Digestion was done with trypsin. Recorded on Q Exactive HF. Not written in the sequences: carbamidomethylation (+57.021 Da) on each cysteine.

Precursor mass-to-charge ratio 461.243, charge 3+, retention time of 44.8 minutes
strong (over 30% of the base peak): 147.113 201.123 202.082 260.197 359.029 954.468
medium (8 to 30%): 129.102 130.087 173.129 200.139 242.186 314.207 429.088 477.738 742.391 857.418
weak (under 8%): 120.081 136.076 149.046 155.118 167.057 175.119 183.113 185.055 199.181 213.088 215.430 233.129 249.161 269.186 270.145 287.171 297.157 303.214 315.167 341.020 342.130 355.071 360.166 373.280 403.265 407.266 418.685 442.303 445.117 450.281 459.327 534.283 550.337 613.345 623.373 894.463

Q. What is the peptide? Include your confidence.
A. ISNIPDEYFKR
Confidence in the match: 99%
Competing matches: n/a

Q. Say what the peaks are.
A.
Imm-F: 120.081
Imm-Y: 136.076
a2: 173.129
y1: 175.119
b2-H2O: 183.113
b2: 201.123
a3: 287.171
b3-H2O: 297.157
y2: 303.214
b3: 315.167
internal-PDE: 342.130
y3: 450.281
y7++: 477.738
y8++: 534.283
y4: 613.345
y5: 742.391
y6: 857.418
y7: 954.468